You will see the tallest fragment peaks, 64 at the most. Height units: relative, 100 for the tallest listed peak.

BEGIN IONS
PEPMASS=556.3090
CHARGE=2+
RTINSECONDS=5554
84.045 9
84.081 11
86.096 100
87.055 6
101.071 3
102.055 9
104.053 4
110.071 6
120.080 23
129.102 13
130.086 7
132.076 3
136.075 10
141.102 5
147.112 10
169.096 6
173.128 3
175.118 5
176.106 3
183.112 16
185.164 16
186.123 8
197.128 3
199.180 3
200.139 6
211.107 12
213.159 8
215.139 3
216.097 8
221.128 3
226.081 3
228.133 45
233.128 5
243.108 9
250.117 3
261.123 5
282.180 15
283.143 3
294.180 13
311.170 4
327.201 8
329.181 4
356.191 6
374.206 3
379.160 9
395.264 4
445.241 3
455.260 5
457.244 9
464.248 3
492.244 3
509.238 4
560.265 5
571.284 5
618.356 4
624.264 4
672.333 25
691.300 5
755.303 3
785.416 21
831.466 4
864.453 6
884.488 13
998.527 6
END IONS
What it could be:
1. LNVLTNYFK (99%)
Formula: C53H82N12O14
Theoretical neutral mass: 1110.6073 Da
Matched intensity: 64%
Bonds covered: 8 of 8
Species: Mytilus edulis
Precursor neutral mass: 1110.603 Da
Stretches of unproven order: none
Peaks accounted for: 147.11 [y1 +K], 294.18 [y2 +F], 457.24 [y3 +Y], 571.28 [y4 +N], 672.33 [y5 +T], 785.42 [y6 +L], 884.49 [y7 +V], 998.53 [y8 +N], 228.13 [b2 +LN], 327.20 [b3 +V], 129.10 [y1-H2O], 130.09 [y1-NH3], 211.11 [b2-NH3], 200.14 [a2], 197.13 [internal LT-H2O], 215.14 [internal LT], 216.10 [internal TN], 311.17 [internal LTN-H2O], 329.18 [internal LTN], 379.16 [internal TNY], 492.24 [internal LTNY], 84.08 [immonium K-NH3], 86.10 [immonium L/I], 87.06 [immonium N], 120.08 [immonium F], 136.08 [immonium Y]
Another precursor seems to contribute: VINQLLTEMDGM(ox)SAK, 3+, precursor 555.94. Ions: 213.16 [b2], 455.26 [b4], 509.24 [y5], 624.26 [y6], 755.30 [y7]

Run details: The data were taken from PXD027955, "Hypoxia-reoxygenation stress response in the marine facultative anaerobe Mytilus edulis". The specimen is from Mytilus edulis. Recorded for this sample: material: digestive gland mitochondria; extract: phosphoprotein enrichment; treatment: normoxic control. Digest: trypsin. The experiment used Q Exactive as its mass spectrometer.